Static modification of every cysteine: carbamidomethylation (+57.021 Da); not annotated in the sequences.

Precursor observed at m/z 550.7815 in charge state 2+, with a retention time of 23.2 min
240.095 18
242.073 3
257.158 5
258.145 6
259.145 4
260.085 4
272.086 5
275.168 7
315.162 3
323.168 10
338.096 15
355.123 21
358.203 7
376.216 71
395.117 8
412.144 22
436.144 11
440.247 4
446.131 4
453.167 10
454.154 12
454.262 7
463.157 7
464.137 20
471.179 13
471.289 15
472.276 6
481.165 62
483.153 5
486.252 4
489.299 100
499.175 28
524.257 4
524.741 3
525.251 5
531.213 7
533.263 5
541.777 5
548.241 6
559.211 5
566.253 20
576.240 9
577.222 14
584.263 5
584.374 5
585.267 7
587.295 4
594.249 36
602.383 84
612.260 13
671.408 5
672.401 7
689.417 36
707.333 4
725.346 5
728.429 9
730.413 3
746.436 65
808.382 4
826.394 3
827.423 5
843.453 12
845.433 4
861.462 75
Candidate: (-17.03)-QQDGSILTQK [very strong]
Mass error: -2.3 ppm; Cleavages seen: 7 of 9; Protein match: Minor tail protein gp31 C-terminal domain-containing protein (4, Q9B0B7); Protein's organism: Mycobacterium phage; Precursor neutral mass: 1099.548 Da; Order taken from the database: Q1-Q2, Q9-K10
Identified fragments: y2 = 275.168, y3 = 376.216, y4 = 489.299, y5 = 602.383, y6 = 689.417, y7 = 746.436, y8 = 861.462, b2 = 240.095, b3 = 355.123, b4 = 412.144, b5 = 499.175, b6 = 612.260, b7 = 725.346, b8 = 826.394, y2-H2O = 257.158, y2-NH3 = 258.145, y3-H2O = 358.203, y4-H2O = 471.289, y4-NH3 = 472.276, y5-H2O = 584.374, y6-H2O = 671.408, y7-H2O = 728.429, y8-H2O = 843.453, b3-NH3 = 338.096, b4-NH3 = 395.117, b5-H2O = 481.165, b6-H2O = 594.249, b7-H2O = 707.333, b8-H2O = 808.382, a5 = 471.179, a6 = 584.263, parent-H2O 2+ = 541.777, internal-DGS = 260.085

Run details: The specimen is from Mycobacterium phage Bxb1. Sample conditions: material: purified phage particles; extract: SDS lysate, S-trap tryptic digest. Proteolysis was carried out with trypsin. Measurements were performed with timsTOF Pro 2 as the instrument.